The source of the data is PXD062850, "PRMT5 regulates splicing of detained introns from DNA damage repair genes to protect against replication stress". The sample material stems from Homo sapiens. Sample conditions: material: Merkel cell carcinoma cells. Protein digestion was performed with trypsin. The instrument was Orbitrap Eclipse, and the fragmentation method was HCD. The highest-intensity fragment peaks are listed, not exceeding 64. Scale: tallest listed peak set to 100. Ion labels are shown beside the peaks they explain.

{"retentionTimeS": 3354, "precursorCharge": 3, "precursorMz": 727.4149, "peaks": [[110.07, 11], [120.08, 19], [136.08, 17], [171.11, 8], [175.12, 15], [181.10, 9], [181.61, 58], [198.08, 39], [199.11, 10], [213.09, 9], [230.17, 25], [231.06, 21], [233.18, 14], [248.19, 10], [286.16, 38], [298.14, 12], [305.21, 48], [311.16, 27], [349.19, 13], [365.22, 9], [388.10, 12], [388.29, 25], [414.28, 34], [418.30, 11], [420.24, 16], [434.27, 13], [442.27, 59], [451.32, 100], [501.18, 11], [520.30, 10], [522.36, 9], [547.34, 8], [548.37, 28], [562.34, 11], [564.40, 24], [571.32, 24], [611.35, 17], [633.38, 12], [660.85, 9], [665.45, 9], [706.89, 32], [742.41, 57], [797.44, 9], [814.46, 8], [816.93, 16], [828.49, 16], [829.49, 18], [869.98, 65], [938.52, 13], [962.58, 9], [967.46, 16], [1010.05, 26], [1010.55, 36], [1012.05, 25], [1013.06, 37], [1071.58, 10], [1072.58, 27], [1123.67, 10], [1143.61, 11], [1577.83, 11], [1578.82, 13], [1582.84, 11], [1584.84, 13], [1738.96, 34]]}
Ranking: no reliable match
Observed mass: 2179.223 Da